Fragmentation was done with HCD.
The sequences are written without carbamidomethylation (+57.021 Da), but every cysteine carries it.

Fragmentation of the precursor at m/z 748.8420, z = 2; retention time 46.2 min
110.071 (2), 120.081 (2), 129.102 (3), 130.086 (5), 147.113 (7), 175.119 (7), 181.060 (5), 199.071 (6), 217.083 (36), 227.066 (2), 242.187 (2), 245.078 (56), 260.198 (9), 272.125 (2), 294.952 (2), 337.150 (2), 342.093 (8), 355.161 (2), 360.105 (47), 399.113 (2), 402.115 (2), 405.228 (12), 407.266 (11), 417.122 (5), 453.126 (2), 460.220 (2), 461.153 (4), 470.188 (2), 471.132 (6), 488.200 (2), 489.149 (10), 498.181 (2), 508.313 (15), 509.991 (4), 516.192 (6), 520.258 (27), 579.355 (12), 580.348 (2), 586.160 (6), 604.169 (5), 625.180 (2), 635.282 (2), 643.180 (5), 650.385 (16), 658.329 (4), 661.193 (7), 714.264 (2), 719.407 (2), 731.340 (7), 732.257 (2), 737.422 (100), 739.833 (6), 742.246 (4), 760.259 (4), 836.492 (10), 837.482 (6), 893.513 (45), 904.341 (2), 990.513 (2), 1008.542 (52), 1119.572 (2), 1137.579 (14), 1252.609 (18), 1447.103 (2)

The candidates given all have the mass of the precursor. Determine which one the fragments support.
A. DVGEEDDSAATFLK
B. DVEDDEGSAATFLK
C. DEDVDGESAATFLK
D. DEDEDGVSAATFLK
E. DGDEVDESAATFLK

Best fit: D
Match counts for b and y ions: 9 for A, 8 for B, 12 for C, 18 for D and 10 for E.

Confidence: very high
Ion assignments:
imm. F	120.081
y1-H2O	129.102
y1-NH3	130.086
y1	147.113
a2	217.083
b2-H2O	227.066
y2-H2O	242.187
b2	245.078
y2	260.198
internal-DGV	272.125
b3-H2O	342.093
b3	360.105
y3	407.266
a4	461.153
b4-H2O	471.132
b4	489.149
y4	508.313
y5	579.355
b5-H2O	586.160
b5	604.169
b6-H2O	643.180
y6	650.385
b6	661.193
y7-H2O	719.407
y7	737.422
precursor-H2O 2+	739.833
b7-H2O	742.246
b7	760.259
y8	836.492
y9	893.513
y10-H2O	990.513
y10	1008.542
y11-H2O	1119.572
y11	1137.579
y12	1252.609